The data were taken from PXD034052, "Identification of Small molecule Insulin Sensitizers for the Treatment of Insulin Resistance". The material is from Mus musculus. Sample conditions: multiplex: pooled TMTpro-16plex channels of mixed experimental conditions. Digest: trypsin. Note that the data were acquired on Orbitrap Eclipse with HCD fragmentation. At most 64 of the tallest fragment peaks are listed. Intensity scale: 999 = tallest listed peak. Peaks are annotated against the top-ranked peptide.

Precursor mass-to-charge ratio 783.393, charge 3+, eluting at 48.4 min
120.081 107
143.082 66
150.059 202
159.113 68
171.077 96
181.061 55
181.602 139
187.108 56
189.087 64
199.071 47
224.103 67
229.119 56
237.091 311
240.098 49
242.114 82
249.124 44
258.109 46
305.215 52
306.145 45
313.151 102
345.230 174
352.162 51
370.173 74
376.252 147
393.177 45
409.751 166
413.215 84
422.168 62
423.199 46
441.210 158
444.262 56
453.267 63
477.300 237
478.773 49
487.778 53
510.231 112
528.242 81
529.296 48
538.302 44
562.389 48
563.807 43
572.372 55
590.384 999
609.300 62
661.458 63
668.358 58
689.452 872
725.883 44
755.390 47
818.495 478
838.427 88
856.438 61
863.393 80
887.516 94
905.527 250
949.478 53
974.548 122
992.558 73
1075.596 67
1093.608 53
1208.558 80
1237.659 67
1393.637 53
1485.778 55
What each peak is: 150.059 [y1+], 237.091 [y2+], 863.393 [y10+], 376.252 [b1+], 477.300 [b2+], 590.384 [b3+], 689.452 [b4+], 818.495 [b5+], 905.527 [b6+], 992.558 [b7+], 1093.608 [b8+], 1237.659 [b10+], 1485.778 [b12+], 572.372 [b3-H2O+], 887.516 [b6-H2O+], 974.548 [b7-H2O+], 1075.596 [b8-H2O+], 562.389 [a3+], 661.458 [a4+], 159.113 [int(SV-CO)], 171.077 [int(ST-H2O)], 187.108 [int(SV)], 189.087 [int(ST)], 224.103 [int(PSG-H2O)], 229.119 [int(VE)], 242.114 [int(PSG)], 249.124 [int(FT)], 306.145 [int(GFT)], 313.151 [int(PSGA)], 370.173 [int(PSGAG)], 393.177 [int(TSGF)], 441.210 [int(PSGAGA)], 120.081 [Imm-F], 305.215 [cleaved tag]
Best candidate: (+304.21)-ATLVESSTSGFTPSGAGASVSM
P(correct): 0.99
Not ruled out: none
Modifications: a TMTpro tag on the N-terminus | Chemical formula: C93[13C]7H163N23[15N]2O37S | Calculated monoisotopic mass: 2347.1538 Da | Share of listed intensity explained: 72% | Backbone bonds with an ion: 12 of 21 | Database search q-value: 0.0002 | Species: Mus musculus | Neutral mass: 2347.157 Da | Residues the ladder does not order: S9-G10, F11-T12, P13-V20